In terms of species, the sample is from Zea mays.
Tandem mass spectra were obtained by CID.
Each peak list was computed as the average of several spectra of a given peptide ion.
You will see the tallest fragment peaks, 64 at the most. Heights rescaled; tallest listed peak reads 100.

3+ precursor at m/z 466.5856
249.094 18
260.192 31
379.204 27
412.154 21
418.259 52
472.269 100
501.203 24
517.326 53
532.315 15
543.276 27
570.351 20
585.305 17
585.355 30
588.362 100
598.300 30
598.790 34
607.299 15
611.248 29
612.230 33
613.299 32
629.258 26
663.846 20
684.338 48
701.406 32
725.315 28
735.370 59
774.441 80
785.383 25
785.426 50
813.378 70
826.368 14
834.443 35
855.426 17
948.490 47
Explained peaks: y2 = 260.19 | internal LQH = 379.20 | y4 = 472.27 | internal HYAE = 501.20 | y9 2+ = 543.28 | a5 = 585.31 | y5 = 585.36 | y10-H2O 2+ = 598.30 | y10-NH3 2+ = 598.79 | y10 2+ = 607.30 | b5 = 613.30 | y11 2+ = 663.85 | b6 = 684.34 | a7 = 785.38 | y7 = 785.43 | b7 = 813.38 | y8 = 948.49
Likeliest peptide: ALQHYAELPDIK (99%)
Modifications: none; Molecular formula: C64H100N16O19; Calculated monoisotopic mass: 1396.7351 Da; Intensity explained: 50%; Backbone bonds with an ion: 9 of 11; Residues the ladder does not order: P9-D10, I11-K12